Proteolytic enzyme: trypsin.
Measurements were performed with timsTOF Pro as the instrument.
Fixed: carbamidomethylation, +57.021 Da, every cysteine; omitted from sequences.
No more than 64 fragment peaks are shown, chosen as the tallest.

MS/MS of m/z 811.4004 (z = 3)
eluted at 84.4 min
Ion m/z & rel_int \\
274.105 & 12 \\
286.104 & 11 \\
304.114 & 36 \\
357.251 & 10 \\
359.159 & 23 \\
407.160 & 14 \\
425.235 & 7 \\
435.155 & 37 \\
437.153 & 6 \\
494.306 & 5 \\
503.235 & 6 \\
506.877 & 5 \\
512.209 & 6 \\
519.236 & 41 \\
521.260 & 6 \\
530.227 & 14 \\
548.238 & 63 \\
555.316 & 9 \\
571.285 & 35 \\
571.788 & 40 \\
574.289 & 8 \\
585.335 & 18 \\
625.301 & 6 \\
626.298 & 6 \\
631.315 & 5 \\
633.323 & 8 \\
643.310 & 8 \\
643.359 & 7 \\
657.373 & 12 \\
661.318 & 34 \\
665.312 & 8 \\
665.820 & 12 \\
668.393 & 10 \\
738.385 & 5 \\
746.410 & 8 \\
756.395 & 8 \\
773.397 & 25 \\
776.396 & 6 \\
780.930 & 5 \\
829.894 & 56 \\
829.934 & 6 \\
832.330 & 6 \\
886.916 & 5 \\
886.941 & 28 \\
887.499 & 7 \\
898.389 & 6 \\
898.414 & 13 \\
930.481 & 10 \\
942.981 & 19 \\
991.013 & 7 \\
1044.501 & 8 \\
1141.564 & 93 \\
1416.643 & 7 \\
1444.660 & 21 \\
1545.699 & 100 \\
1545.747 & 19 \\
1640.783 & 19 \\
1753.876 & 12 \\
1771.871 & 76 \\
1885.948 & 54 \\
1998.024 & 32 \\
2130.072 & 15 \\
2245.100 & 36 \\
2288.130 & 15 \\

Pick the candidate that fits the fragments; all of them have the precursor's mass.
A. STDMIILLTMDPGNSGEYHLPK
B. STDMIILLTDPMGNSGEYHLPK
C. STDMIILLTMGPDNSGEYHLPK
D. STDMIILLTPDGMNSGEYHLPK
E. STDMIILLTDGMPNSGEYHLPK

Answer: E (STDMIILLTDGMPNSGEYHLPK). Tally of matched b and y ions: 16 for A, 17 for B, 16 for C, 16 for D and 19 for E.

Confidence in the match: almost certain
Labelled peaks:
* 1545.699 = y(14)
* 1141.564 = y(10)
* 1771.871 = y(16)
* 548.238 = b(5)
* 829.894 = y(15)++
* 571.788 = y(10)++ 13C
* 435.155 = b(4)
* 304.114 = b(3)
* 571.285 = y(10)++
* 661.318 = b(6)
* 1998.024 = y(18)
* 1444.660 = y(13)
* 1640.783 = y(15)-H2O
* 942.981 = y(17)++
* 530.227 = b(5)-H2O
* 407.160 = a(4)
* 657.373 = y(5)
* 274.105 = internal TDG
* 1753.876 = y(16)-H2O
* 286.104 = b(3)-H2O
* 930.481 = y(8)
* 357.251 = y(3)
* 643.310 = b(6)-H2O
* 633.323 = a(6)
* 665.312 = y(12)++
* 756.395 = b(7)-H2O
* 1044.501 = y(9)
* 991.013 = y(18)-NH3++
* 887.499 = b(8)
* 494.306 = y(4)